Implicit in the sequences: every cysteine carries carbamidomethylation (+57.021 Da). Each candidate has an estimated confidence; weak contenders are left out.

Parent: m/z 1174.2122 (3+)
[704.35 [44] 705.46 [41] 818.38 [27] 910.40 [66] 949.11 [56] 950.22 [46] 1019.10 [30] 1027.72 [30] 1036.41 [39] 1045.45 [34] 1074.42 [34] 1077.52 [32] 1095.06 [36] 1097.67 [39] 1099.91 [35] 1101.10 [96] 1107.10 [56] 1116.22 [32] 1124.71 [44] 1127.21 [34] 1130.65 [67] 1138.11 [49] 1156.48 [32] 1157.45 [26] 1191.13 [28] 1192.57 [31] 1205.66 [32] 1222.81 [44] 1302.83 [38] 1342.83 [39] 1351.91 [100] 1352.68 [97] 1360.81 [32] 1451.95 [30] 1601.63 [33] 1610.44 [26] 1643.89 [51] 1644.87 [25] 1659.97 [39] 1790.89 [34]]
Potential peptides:
1) SQQQADGSFQDPCPVLDRSMQGGLVGNDETVAL at M+1: very low, 35%
2) SQQQADGSFQDPCPVLDRSMQ(+0.98)GGLVGNDETVAL: very low, 20%
3) other: low, 45%
Measured neutral mass: 3519.615 Da (M+1 peak)
Marked peaks (best match): y8 (818.38), y20^2+ (1036.41), b10 (1077.52), y21^2+ (1116.22), b20^2+ (1124.71), b11 (1192.57), b25^2+ (1351.91)

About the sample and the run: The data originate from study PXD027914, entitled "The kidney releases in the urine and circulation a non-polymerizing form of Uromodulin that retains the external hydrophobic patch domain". The sample originates from Homo sapiens. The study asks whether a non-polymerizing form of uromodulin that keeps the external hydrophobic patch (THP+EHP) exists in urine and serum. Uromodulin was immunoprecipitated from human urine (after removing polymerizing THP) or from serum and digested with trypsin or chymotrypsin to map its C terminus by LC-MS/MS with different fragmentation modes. Proteolysis: chymotrypsin. How were the ions fragmented? By CID. Fragment masses are of low resolution, good to about 0.5 m/z.